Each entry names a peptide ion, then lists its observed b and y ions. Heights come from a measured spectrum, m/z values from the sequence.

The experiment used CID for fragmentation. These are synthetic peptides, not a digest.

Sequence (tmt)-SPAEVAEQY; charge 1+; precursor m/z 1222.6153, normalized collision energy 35
485.292=80 [b3],614.335=590 [b4],713.403=570 [b5],784.440=490 [b6],906.420=260 [y8],913.483=860 [b7],1041.541=1000 [b8]

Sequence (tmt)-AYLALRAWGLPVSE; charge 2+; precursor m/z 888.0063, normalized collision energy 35
301.207=100 [b1],431.214=320 [y4],464.271=210 [b2],494.811=30 [b7^2],544.298=40 [y5],577.355=210 [b3],587.850=110 [b8^2],601.319=20 [y6],
616.361=220 [b9^2],648.392=230 [b4],656.375=30 [y12^2],672.903=460 [b10^2],721.430=420 [b11^2],761.476=130 [b5],770.964=1000 [b12^2],787.398=50 [y7],
814.480=640 [b13^2],858.436=30 [y8],917.577=140 [b6],988.614=120 [b7],1014.537=140 [y9],1127.621=160 [y10],1174.693=230 [b8],1198.658=290 [y11],
1231.715=140 [b9],1311.742=190 [y12],1344.799=920 [b10],1474.805=210 [y13],1540.920=30 [b12]

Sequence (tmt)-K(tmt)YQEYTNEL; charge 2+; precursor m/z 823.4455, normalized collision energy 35
375.187=20 [y3],504.300=260 [b4^2],585.832=320 [b5^2],587.428=110 [b1],636.355=230 [b6^2],639.298=10 [y5],693.377=540 [b7^2],750.491=60 [b2],
757.898=1000 [b8^2],768.341=10 [y6],878.550=90 [b3],1007.593=140 [b4],1059.463=10 [y8],1170.656=110 [b5],1271.704=60 [b6],1385.747=20 [b7]

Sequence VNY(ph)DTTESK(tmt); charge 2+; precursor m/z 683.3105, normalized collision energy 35
214.119=30 [b2],376.276=280 [y1],457.148=180 [b3],463.308=1000 [y2],572.175=200 [b4],576.755=40 [y7^2],592.350=430 [y3],633.776=160 [y8^2],
673.223=70 [b5],693.398=390 [y4],774.271=70 [b6],794.446=240 [y5],903.313=240 [b7],909.473=200 [y6],990.345=60 [b8],1152.502=130 [y7]

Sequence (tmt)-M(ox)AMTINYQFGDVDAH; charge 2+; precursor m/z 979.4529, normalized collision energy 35
342.141=286 [y3],441.209=286 [y4],579.283=286 [b3],613.258=428 [y6],680.331=286 [b4],760.326=714 [y7],793.415=571 [b5],907.458=714 [b6],
1051.448=286 [y9],1070.521=714 [b7],1165.491=428 [y10],1198.580=1000 [b8],1278.575=143 [y11],1345.648=428 [b9],1379.623=143 [y12],1517.697=571 [b11],
1616.765=428 [b12],1731.792=714 [b13],1802.829=857 [b14]

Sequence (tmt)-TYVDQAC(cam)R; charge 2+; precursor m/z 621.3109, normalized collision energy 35
331.218=60 [b1],335.150=20 [y2],406.187=20 [y3],494.281=80 [b2],534.245=910 [y4],593.350=110 [b3],649.272=50 [y5],708.377=1000 [b4],
748.341=50 [y6],836.435=80 [b5],907.472=110 [b6],911.404=120 [y7],1067.503=60 [b7]

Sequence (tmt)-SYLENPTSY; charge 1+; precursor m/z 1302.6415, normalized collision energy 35
467.214=10 [y4],480.266=130 [b2],593.350=200 [b3],722.392=520 [b4],836.435=1000 [b5],933.488=90 [b6],986.447=20 [y8],1034.536=200 [b7],
1121.568=260 [b8]

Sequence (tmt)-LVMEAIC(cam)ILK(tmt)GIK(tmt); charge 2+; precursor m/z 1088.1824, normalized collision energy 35
343.254=180 [b1],376.276=380 [y1],442.323=270 [b2],489.360=80 [y2],546.381=530 [y3],565.407=20 [y6^2],573.363=270 [b3],645.423=100 [y7^2],
701.965=80 [y8^2],702.406=670 [b4],737.483=260 [y9^2],773.443=690 [b5],802.005=90 [y10^2],815.495=360 [b10^2],844.006=360 [b11^2],867.525=150 [y11^2],
886.527=820 [b6],900.548=690 [b12^2],903.639=680 [y4],917.059=220 [y12^2],1016.723=570 [y5],1046.558=340 [b7],1129.807=300 [y6],1159.642=350 [b8],
1272.726=420 [b9],1289.838=1000 [y7],1402.922=430 [y8],1473.959=550 [y9],1603.002=330 [y10],1629.984=640 [b10],1687.005=180 [b11],1734.042=400 [y11],
1800.089=500 [b12],1833.111=190 [y12]

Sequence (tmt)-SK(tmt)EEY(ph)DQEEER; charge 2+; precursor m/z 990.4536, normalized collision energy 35
304.162=40 [y2],433.204=50 [y3],562.247=30 [y4],588.291=30 [b5^2],589.206=20 [y8^2],674.460=120 [b2],690.305=540 [y5],709.834=10 [b7^2],
803.503=140 [b3],805.332=60 [y6],832.356=60 [y10^2],903.398=160 [b10^2],932.545=1000 [b4],1048.362=80 [y7],1175.575=10 [b5],1177.405=40 [y8],
1290.602=700 [b6],1418.661=20 [b7],1547.703=60 [b8],1663.705=10 [y10],1676.746=80 [b9],1805.788=120 [b10]

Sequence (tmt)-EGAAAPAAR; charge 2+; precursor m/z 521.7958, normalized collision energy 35
175.119=180 [y1],243.145=10 [y5^2],246.156=10 [y2],317.193=10 [y3],342.693=10 [y8^2],359.213=290 [b1],414.246=170 [y4],416.234=140 [b2],
485.283=150 [y5],487.271=210 [b3],556.320=160 [y6],558.308=320 [b4],627.357=90 [y7],629.346=1000 [b5],684.379=580 [y8],726.398=20 [b6],
797.435=320 [b7],868.473=350 [b8]